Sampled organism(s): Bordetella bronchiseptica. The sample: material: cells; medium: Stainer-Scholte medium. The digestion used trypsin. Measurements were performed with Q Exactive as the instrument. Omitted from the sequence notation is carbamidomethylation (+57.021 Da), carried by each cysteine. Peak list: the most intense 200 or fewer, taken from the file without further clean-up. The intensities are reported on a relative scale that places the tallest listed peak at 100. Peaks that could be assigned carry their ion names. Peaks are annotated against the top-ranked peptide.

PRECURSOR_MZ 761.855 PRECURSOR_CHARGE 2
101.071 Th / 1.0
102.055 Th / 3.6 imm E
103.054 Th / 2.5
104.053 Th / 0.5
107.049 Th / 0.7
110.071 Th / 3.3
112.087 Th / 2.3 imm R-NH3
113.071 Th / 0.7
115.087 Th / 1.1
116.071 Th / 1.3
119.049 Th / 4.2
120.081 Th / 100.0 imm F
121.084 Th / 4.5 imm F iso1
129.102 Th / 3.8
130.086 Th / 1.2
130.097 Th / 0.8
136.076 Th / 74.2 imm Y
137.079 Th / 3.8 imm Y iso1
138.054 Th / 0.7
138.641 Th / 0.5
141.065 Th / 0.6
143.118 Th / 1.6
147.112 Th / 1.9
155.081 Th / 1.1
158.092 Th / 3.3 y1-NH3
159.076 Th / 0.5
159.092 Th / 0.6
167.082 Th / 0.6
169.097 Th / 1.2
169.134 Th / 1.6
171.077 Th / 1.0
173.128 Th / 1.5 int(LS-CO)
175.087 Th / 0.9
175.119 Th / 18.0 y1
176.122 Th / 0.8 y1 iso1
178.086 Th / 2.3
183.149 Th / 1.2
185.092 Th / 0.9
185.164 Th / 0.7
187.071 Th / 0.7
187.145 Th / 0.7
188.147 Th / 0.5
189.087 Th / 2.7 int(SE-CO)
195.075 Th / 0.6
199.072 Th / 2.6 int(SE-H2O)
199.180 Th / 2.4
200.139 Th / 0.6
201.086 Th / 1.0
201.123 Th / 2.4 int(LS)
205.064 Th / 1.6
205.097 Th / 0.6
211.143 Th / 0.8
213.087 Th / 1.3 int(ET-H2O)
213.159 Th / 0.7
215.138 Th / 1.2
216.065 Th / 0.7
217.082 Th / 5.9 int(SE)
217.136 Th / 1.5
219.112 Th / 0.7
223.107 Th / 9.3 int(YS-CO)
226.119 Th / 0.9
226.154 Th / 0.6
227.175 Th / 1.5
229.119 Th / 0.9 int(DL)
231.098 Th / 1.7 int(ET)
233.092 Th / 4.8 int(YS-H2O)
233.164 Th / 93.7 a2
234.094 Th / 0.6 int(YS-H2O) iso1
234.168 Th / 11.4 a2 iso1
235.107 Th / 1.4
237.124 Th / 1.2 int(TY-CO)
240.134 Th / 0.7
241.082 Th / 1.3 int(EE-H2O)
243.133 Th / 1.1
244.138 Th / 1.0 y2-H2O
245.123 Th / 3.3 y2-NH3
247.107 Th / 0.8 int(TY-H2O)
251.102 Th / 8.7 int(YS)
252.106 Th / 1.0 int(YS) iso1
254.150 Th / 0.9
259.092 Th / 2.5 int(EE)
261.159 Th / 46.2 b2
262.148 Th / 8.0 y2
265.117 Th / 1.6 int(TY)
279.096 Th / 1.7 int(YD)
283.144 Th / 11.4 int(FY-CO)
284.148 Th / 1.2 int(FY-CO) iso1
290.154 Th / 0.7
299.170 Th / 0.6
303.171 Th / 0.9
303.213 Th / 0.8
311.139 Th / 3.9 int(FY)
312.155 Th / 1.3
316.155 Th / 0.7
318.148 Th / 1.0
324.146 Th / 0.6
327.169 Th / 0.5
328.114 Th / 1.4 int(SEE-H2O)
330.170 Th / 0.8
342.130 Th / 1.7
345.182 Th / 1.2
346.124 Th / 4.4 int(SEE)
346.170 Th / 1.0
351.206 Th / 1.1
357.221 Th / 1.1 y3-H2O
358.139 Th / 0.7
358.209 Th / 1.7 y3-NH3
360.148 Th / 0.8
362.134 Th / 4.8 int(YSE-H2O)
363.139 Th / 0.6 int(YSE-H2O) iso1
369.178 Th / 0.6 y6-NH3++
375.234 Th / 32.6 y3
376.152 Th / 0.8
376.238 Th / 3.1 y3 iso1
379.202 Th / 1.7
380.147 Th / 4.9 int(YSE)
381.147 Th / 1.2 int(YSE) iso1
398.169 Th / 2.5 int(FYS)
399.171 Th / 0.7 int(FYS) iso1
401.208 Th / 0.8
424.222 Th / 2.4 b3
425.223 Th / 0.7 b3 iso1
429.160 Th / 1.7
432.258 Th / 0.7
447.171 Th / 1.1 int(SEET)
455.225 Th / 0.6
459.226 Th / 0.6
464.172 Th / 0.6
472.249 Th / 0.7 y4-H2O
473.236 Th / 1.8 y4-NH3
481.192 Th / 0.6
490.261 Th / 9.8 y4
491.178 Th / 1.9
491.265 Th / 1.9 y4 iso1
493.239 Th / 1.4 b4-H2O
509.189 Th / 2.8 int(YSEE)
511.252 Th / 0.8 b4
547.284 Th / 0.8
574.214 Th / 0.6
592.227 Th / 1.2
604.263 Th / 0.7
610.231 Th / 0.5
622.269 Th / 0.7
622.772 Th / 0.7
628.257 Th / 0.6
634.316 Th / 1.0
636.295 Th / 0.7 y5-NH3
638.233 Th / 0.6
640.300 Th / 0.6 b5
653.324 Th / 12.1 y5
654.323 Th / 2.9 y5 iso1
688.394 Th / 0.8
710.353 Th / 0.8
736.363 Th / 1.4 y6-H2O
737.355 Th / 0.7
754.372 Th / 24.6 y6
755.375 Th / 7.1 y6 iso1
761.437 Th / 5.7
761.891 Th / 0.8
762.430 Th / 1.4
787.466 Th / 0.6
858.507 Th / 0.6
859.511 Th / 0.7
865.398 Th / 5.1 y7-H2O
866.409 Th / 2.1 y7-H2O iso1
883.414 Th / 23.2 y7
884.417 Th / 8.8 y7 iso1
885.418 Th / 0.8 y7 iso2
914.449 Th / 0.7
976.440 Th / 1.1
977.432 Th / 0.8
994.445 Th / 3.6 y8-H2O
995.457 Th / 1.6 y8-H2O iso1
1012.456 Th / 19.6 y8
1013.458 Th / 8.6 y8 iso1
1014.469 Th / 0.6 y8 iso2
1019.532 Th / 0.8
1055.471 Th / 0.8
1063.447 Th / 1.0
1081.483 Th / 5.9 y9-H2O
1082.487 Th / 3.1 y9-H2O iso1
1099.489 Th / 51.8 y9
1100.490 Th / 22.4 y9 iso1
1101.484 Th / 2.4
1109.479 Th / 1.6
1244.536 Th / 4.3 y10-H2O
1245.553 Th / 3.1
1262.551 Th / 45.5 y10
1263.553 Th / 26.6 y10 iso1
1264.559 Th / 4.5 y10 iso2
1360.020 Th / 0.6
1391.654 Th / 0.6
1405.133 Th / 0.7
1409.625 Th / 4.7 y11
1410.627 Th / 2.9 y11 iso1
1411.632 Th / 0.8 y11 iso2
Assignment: LFYSEETYDLSR, 99%
Mods: none; Protein: DNA-directed RNA polymerase subunit beta (rpoB, Q7WRD9); Protein's organism: Bordetella bronchiseptica